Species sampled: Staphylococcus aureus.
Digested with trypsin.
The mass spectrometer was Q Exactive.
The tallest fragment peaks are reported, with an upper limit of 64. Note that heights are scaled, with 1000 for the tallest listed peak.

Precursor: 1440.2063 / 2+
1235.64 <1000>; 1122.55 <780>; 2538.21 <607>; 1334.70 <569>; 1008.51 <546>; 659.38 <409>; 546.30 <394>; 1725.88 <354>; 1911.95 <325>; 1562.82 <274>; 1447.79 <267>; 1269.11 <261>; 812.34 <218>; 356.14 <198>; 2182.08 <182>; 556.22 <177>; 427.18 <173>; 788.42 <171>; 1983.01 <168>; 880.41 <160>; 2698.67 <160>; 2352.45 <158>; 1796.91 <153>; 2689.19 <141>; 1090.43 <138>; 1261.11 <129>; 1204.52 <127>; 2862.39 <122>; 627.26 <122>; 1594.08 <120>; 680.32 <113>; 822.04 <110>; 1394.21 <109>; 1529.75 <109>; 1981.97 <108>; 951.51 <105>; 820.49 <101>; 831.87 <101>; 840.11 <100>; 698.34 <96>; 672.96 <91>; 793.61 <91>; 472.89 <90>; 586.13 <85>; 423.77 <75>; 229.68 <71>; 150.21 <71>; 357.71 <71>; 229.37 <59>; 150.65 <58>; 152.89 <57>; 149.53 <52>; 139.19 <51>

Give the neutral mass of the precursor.
That works out to 2878.398 Da: (m/z − 1.00728) × 2.

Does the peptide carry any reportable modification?
No modifications to list.

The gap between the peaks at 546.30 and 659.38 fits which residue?
With a residue mass of 113.08, leucine or isoleucine (L/I) matches the gap of 113.08.

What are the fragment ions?
y(6) (546.30) | y(7) (659.38) | y(8) (788.42) | y(10) (1008.51) | y(11) (1122.55) | y(12) (1235.64) | y(13) (1334.70) | y(14) (1447.79) | y(15) (1562.82) | y(16) (1725.88) | y(17) (1796.91) | y(19) (1981.97) | y(21) (2182.08) | y(24)++ (1269.11) | b(7) (698.34) | b(7)-H2O (680.32) | b(9)-H2O (880.41) | internal PEE (356.14) | internal APEE (427.18) | internal PEEAE (556.22) | internal PEEAEA (627.26)

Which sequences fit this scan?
{"LGTAPEEAEANAYDIVLNGYELGGGSIR": "99%"}

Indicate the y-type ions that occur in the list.
y6, y7, y8, y10, y11, y12, y13, y14, y15, y16, y17, y19, y21 and y24.

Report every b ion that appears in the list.
b7.